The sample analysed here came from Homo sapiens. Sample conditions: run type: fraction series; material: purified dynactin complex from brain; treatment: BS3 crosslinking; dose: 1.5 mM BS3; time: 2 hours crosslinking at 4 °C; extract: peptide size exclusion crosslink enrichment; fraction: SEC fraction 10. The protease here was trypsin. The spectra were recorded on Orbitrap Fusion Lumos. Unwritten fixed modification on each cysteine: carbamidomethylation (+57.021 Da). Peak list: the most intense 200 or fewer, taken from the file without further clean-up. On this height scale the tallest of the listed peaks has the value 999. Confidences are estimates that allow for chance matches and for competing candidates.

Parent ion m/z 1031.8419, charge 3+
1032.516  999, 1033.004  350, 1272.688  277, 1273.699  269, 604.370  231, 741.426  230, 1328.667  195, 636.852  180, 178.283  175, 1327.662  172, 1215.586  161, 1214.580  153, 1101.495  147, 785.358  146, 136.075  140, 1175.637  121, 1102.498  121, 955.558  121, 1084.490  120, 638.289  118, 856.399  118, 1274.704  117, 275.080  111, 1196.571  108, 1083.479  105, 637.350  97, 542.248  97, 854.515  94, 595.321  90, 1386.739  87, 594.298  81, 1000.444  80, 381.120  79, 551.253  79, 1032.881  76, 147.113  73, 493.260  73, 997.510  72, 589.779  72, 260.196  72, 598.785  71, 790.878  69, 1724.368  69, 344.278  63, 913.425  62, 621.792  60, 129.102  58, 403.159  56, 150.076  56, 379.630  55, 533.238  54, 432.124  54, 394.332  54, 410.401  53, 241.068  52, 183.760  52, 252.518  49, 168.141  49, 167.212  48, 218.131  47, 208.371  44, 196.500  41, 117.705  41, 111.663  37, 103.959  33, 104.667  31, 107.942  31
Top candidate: ISDQGHFAGSTIIYGCNPGYTLHGSSLLK (confidence 99%)
Molecular formula: C137H209N37O43S
Calculated monoisotopic mass: 3092.5026 Da
Precursor mass error: +0.4 ppm
Matched intensity: 58%
Backbone bonds with an ion: 17 of 28
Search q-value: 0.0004
Residues whose order the peaks leave open: I1-H6, Y14-C16, G19-Y20, G24-L27
Fragment assignments: {"1272.688": "y12", "1273.699": "y12 13C", "604.370": "y6", "741.426": "y7", "1328.667": "b13 13C", "636.852": "y12++", "1327.662": "b13", "1215.586": "b12 13C", "1214.580": "b12", "1101.495": "b11", "785.358": "b7", "136.075": "imm Y", "1175.637": "y11", "1102.498": "b11 13C", "955.558": "y9", "1084.490": "b11-H2O 13C", "638.289": "b6", "856.399": "b8", "1274.704": "y12 13C2", "275.080": "CN internal", "1196.571": "b12-H2O", "1083.479": "b11-H2O", "637.350": "y12++ 13C", "542.248": "b11-H2O++", "854.515": "y8", "1386.739": "y13", "1000.444": "b10", "381.120": "YGC internal", "551.253": "b11++", "147.113": "y1", "260.196": "y2", "598.785": "b12-H2O++", "913.425": "b9", "129.102": "y1-H2O"}